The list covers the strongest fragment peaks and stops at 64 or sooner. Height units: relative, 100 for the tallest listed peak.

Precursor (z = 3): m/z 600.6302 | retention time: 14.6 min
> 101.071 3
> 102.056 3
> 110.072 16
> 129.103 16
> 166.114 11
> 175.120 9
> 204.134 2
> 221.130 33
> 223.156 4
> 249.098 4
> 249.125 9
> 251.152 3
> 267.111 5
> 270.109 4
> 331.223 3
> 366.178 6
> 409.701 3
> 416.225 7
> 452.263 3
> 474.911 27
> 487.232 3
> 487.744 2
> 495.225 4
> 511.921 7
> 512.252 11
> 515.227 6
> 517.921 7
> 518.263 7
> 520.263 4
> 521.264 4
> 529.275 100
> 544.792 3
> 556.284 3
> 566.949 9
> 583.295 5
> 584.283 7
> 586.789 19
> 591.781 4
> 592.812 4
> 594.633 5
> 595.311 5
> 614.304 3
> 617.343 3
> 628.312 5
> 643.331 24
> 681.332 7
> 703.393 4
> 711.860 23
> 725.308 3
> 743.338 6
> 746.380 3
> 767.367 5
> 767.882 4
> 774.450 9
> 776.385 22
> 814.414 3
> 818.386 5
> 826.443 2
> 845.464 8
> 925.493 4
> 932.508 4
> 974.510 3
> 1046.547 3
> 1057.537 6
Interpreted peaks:
y1	175.12
y2	331.22
y2^2	166.11
y7^2	416.23
y9	1057.54
y9^2	529.28
y10^2	586.79
y11^2	643.33
y12^2	711.86
y12^3	474.91
y13^2	776.39
y13^3	517.92
y14^3	566.95
b2	249.13
b4	515.23
b5	628.31
b6	743.34
y5-NH3	614.30
y7-NH3	814.41
a2	221.13
a4	487.23
int HI-CO	223.16
int EH-H2O	249.10
int HI	251.15
int EH	267.11
int HID	366.18
int EHID	495.23
Imm-E	102.06
Imm-H	110.07
Sequences that fit:
1) TFEHIDPETVGNERR (0.99)
PTMs: none
Elemental formula: C76H118N24O27
Theoretical neutral mass: 1798.8598 Da
Error: +5.0 ppm
Explained intensity: 69%
Bonds covered: 9 of 14
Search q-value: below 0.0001
From protein: Citramalate synthase (DEACI_0065, A0A8S0VVG6)
Protein positions: 374-388
Species: Acididesulfobacillus acetoxydans
Precursor neutral mass: 1798.869 Da
Residues whose order the peaks leave open: P7-E8, T9-E13

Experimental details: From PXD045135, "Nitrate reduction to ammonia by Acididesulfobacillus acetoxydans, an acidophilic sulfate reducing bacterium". The origin of the sample is Acididesulfobacillus acetoxydans. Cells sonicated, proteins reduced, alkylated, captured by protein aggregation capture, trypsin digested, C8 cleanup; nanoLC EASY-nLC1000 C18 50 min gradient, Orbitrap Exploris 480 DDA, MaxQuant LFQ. The sample: strain: DSM 29876; material: cells; medium: anoxic basal medium with glycerol and yeast extract; time: mid-exponential phase; treatment: sulfate as electron acceptor (20 mM sulfate). Cleavage enzyme: trypsin. Acquired on Orbitrap Exploris 480 with HCD.